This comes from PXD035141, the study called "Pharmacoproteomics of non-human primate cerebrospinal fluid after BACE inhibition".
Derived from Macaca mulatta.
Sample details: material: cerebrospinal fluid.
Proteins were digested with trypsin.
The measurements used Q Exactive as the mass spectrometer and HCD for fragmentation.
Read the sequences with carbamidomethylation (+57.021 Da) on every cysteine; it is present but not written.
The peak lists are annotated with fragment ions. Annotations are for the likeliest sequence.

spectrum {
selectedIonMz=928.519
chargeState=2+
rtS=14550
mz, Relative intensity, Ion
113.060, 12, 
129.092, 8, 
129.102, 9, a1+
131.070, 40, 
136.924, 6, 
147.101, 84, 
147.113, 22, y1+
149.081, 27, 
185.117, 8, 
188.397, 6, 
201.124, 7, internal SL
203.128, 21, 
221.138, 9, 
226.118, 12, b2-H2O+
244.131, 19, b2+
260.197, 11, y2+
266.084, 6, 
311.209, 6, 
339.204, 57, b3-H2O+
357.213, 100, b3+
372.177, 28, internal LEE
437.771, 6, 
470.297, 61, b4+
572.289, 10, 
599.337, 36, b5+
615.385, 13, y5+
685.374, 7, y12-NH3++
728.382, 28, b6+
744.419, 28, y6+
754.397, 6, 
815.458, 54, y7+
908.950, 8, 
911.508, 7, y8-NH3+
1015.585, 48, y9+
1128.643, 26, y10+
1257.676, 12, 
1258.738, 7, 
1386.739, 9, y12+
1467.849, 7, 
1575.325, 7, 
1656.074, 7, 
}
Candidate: [Carbamyl]-LSLLEELSLAENQLLK, high, 90%
Modified residues: carbamylation on the N-terminus
Intensity explained: 66%
Bonds covered: 11 of 15
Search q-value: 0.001
Organism: Macaca mulatta
Observed mass: 1855.023 Da
Residues the ladder does not order: L1-S2, S8-L9, N12-L14